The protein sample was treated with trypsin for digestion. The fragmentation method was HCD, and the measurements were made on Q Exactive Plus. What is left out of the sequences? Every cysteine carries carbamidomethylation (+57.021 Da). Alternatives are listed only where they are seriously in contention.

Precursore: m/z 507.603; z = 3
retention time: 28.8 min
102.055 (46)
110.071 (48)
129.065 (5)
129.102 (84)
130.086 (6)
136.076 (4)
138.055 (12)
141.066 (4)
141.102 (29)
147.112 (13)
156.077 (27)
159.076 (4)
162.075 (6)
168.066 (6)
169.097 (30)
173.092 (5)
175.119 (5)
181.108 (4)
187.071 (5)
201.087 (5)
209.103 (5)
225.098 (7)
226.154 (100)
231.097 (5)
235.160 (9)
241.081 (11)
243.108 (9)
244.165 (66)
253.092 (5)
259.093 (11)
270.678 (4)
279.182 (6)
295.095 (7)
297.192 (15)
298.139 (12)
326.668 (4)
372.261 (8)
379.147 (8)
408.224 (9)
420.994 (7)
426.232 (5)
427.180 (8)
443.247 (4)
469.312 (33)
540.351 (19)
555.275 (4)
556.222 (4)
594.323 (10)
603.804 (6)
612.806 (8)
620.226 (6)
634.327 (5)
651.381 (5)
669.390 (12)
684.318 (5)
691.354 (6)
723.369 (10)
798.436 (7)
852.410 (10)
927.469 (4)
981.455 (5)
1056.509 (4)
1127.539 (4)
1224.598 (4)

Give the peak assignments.
147.112 y1 +K
244.165 y2 +P
372.261 y3 +K
469.312 y4 +P
235.160 y4++
540.351 y5 +A
270.678 y5++
669.390 y6 +E
798.436 y7 +E
927.469 y8 +E
1056.509 y9 +E
1127.539 y10 +A
1224.598 y11 +P
612.806 y11++
169.097 b2 +AP
297.192 b3 +K
594.323 b6 +PAE
723.369 b7 +E
852.410 b8 +E
981.455 b9 +E
129.102 y1-H2O
130.086 y1-NH3
226.154 y2-H2O
651.381 y6-H2O
555.275 y10-H2O++
603.804 y11-H2O++
279.182 b3-H2O
141.102 a2
298.139 int PAE
426.232 int KPAE
427.180 int PAEE
556.222 int PAEEE
102.055 imm(E)

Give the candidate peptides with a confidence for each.
#1 APKPAEEEEAPKPK (firm, 99%)

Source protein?
Probable elongation factor 1-gamma 2 (At1g57720, Q9FVT2), residues 239 to 252; it is shared, with other genes numbering 3.

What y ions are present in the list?
y1, y2, y3, y4, y5, y6, y7, y8, y9, y10 and y11.